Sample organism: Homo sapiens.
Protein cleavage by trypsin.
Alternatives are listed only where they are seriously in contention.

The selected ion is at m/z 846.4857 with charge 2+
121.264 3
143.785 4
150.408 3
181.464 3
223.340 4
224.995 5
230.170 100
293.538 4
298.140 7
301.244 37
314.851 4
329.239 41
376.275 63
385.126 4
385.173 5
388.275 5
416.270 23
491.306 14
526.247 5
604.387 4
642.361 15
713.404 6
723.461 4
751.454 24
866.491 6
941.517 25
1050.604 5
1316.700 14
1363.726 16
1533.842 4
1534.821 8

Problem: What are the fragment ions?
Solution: 376.275 -> y1+ +K[TMT6plex]; 491.306 -> y2+ +D; 604.387 -> y3+ +L; 751.454 -> y4+ +F; 866.491 -> y5+ +D; 1050.604 -> y7+ +AL; 1363.726 -> y10+ +SPE; 329.239 -> b1+ +[TMT6plex]-V; 416.270 -> b2+ +S; 642.361 -> b4+ +PE; 713.404 -> b5+ +A; 941.517 -> b7+ +LD; 1316.700 -> b10+ +FLD; 301.244 -> a1+; 388.275 -> a2+; 298.140 -> PEA internal; 385.173 -> SPEA internal; 526.247 -> PEALD internal; 230.170 -> whole tag

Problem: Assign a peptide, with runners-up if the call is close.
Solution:
  [TMT6plex]-VSPEALDFLDK[TMT6plex] 99%

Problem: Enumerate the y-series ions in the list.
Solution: y1, y2, y3, y4, y5, y7 and y10.